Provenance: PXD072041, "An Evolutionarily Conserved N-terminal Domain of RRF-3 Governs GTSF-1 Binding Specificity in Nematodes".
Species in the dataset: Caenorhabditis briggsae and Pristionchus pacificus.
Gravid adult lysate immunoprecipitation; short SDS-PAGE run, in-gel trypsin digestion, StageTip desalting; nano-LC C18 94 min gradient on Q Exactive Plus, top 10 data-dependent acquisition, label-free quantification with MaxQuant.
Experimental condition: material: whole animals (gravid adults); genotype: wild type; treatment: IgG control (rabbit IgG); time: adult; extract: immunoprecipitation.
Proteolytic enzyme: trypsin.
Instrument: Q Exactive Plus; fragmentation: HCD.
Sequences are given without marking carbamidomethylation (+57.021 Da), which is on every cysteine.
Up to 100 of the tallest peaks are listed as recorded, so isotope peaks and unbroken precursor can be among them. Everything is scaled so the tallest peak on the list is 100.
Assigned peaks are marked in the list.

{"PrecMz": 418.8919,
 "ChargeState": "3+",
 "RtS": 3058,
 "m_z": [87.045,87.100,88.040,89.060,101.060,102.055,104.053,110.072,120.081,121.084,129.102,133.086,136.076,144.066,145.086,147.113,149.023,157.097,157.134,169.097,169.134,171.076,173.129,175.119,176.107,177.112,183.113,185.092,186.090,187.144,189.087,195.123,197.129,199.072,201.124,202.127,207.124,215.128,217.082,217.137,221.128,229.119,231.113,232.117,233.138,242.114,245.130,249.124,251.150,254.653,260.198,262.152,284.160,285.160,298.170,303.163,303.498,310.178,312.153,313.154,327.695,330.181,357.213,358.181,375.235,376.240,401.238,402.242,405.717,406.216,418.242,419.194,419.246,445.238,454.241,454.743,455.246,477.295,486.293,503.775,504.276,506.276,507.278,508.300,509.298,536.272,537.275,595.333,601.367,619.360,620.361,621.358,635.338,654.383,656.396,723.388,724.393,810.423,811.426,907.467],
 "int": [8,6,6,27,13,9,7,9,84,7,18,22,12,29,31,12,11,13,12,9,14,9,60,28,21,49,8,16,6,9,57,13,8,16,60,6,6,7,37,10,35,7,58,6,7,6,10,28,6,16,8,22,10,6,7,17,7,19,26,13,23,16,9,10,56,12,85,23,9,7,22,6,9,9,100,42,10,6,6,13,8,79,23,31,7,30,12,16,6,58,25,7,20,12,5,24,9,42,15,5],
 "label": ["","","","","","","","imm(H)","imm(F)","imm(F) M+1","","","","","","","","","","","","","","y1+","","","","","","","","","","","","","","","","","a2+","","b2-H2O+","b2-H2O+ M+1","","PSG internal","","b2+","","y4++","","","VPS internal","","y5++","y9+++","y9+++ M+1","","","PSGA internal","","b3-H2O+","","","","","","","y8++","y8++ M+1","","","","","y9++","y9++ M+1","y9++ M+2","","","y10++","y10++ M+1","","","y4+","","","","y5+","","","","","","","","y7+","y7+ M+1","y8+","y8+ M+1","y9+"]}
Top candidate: FTVPSGASPVHR, 99%
PTMs: none; Elemental formula: C56H87N17O16; Intensity explained: 34%; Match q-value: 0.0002; From protein: Cap-specific mRNA (nucleoside-2'-O-)-methyltransferase 2 (WBGene00118197, A0A2A6BF34); Neutral mass: 1253.654 Da; Order not shown by the fragments: F1-T2, G6-A7, P9-H11